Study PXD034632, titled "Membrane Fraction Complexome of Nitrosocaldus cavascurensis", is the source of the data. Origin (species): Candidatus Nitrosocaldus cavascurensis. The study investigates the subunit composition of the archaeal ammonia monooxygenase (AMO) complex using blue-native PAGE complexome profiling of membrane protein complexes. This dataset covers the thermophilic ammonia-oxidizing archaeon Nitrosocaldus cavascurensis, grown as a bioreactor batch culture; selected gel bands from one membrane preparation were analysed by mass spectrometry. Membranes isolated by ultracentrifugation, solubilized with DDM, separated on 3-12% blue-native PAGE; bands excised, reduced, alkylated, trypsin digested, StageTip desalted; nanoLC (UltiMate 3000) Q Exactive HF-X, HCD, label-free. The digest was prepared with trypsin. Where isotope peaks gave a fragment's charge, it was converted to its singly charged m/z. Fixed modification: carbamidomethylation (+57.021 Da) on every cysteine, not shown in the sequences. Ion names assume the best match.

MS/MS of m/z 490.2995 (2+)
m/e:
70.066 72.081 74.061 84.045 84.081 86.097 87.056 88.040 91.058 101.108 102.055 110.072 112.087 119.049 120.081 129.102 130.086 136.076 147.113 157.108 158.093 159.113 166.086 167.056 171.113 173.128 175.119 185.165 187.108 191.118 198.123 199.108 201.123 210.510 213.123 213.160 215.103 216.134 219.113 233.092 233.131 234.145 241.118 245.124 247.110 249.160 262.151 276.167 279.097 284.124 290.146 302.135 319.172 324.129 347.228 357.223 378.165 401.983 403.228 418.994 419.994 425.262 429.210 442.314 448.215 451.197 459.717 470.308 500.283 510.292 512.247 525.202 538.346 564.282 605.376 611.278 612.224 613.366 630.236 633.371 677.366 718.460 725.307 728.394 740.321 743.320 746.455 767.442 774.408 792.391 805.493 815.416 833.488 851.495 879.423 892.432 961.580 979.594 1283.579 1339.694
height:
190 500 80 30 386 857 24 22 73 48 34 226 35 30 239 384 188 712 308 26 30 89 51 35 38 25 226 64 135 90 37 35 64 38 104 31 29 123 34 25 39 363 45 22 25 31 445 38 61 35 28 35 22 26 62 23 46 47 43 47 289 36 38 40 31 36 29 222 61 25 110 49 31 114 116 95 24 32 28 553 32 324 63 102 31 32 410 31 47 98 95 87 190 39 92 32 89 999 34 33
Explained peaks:
| m/z | ion |
|---|---|
| 84.081 | imm. K-NH3 |
| 86.097 | imm. L/I |
| 101.108 | imm. K |
| 112.087 | imm. R-NH3 |
| 129.102 | y(1)-H2O |
| 130.086 | y(1)-NH3 |
| 136.076 | imm. Y |
| 147.113 | y(1) |
| 216.134 | y(2)-H2O |
| 234.145 | y(2) |
| 347.228 | y(3) |
| 357.223 | b(3) |
| 442.314 | a(4) |
| 470.308 | b(4) |
| 510.292 | y(4) |
| 605.376 | a(5) |
| 633.371 | b(5) |
| 718.460 | a(6) |
| 746.455 | b(6) |
| 805.493 | a(7) |
| 833.488 | b(7) |
| 979.594 | prec |
Leading candidate: RLSIYLSK [0.99]
Modified residues: none; Elemental formula: C45H78N12O12; Matched intensity: 54%; Bond coverage: 5 of 7; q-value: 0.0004; From protein: Type 2 DNA topoisomerase 6 subunit B (top6B, A0A2K5ARN6); Organism: Candidatus Nitrosocaldus; Precursor neutral mass: 978.584 Da